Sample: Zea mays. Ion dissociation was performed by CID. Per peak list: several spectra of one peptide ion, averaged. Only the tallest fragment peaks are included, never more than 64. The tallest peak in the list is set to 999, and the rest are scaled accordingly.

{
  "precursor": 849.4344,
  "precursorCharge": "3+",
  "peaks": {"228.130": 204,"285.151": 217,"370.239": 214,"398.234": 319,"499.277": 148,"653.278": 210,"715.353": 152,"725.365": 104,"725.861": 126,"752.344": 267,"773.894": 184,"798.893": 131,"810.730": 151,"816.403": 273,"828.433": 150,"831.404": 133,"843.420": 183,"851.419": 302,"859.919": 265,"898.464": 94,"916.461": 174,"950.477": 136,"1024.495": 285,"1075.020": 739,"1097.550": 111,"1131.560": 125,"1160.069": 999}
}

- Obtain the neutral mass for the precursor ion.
  Result 2545.281 Da; calc: (m/z − 1.00728) × 3.

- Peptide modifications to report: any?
  Affirmative: deamidation on N10.

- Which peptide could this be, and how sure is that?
  VQGITSEIGN[+0.9840]AHQLFVVVFDTDR
Posterior probability: 85%
Lower-ranked matches: VQGITSEIGNAHQ[+0.9840]LFVVVFDTDR, probability 15%

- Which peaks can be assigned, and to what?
  228.130 b2
285.151 b3
370.239 a4
398.234 b4
499.277 b5
653.278 y5
715.353 b7
725.365 b14²⁺
725.861 b14²⁺ 13C
752.344 y6
773.894 y13²⁺
798.893 b15²⁺
816.403 y22³⁺
828.433 b8
831.404 y14²⁺
843.420 p-H2O³⁺
851.419 y7
859.919 y15²⁺
916.461 y16²⁺
950.477 y8
1024.495 y18²⁺
1075.020 y19²⁺
1097.550 y9
1131.560 y20²⁺
1160.069 y21²⁺